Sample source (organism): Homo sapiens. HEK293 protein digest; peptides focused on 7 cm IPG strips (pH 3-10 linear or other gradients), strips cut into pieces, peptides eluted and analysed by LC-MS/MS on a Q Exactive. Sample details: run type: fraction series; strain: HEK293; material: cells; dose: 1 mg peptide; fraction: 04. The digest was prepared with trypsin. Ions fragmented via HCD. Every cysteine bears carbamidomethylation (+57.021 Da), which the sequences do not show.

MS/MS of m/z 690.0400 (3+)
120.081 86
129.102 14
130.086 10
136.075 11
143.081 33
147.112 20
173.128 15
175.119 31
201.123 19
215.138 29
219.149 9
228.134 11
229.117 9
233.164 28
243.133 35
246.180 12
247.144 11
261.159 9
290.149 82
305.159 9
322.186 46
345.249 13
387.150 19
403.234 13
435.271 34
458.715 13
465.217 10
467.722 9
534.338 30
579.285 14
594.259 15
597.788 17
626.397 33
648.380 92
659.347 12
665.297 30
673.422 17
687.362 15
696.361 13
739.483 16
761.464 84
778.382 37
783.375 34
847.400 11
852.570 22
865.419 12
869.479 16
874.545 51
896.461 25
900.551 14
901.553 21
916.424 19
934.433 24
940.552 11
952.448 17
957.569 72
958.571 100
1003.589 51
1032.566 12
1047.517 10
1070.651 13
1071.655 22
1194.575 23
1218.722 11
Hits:
1. AQHQQ[+0.9840]ALSSLELLNVLFR [0.90]
2. AQHQ[+0.9840]QALSSLELLNVLFR [0.05]
These differ only in where the modification sits.
Molecular formula: C92H150N26O28
Theoretical neutral mass: 2067.1113 Da
Precursor error: -6.3 ppm
Backbone bonds with an ion: 14 of 17
Measured neutral mass: 2067.098 Da
Stretches of unproven order: A1-Q4
Annotated peaks under the best match: 120.08 imm(F); 173.13 int. LS-CO; 175.12 y1; 201.12 int. LS; 215.14 int. LE-CO; 228.13 int. LN; 233.16 int. LF-CO; 243.13 int. LE; 261.16 int. LF; 305.16 y2-NH3; 322.19 y2; 435.27 y3; 465.22 b4; 467.72 b9-H2O++; 534.34 y4; 594.26 b5; 597.79 b11++; 648.38 y5; 665.30 b6; 761.46 y6; 778.38 b7; 847.40 b8-H2O; 865.42 b8; 874.55 y7; 934.43 b9-H2O; 952.45 b9; 1003.59 y8; 1047.52 b10-H2O; 1194.58 b11